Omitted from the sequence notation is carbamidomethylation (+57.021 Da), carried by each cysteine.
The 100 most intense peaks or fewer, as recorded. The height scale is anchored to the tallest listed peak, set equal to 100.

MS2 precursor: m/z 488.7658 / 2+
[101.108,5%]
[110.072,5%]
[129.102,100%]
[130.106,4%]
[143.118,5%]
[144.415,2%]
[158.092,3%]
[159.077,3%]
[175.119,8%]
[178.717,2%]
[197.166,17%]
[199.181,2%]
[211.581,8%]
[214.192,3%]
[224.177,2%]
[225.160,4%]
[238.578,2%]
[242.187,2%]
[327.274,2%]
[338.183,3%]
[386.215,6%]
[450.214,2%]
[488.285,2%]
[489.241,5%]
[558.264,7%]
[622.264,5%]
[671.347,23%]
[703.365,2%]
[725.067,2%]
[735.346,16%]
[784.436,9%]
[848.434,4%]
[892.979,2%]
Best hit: KILGDM[+15.9949]GAR
Estimated confidence: 99%
Theoretical neutral mass: 975.5172 Da; Precursor error: -0.1 ppm; Backbone bonds with an ion: 5 of 8; Measured neutral mass: 975.517 Da
Fragment annotation: 101.11 a1, 158.09 y1-NH3, 175.12 y1, 214.19 a2, 224.18 b2-H2O, 225.16 b2-NH3, 242.19 b2, 327.27 a3, 386.22 y4-CH4SO, 450.21 y4, 558.26 y6-CH4SO, 622.26 y6, 671.35 y7-CH4SO, 735.35 y7, 784.44 y8-CH4SO, 848.43 y8

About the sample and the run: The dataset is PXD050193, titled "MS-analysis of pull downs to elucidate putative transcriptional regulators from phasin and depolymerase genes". Material from Cupriavidus necator H16 was analysed. The sample: strain: Re2058/pCB113 (derived from H16); material: promoter pull-down eluate from crude protein extract; medium: mineral salts medium with canola oil and urea; treatment: promoter DNA pull-down. The protease used was trypsin. Measured on Q Exactive HF. Fragment m/z values are singly charged equivalents where a charge could be assigned, and as recorded otherwise.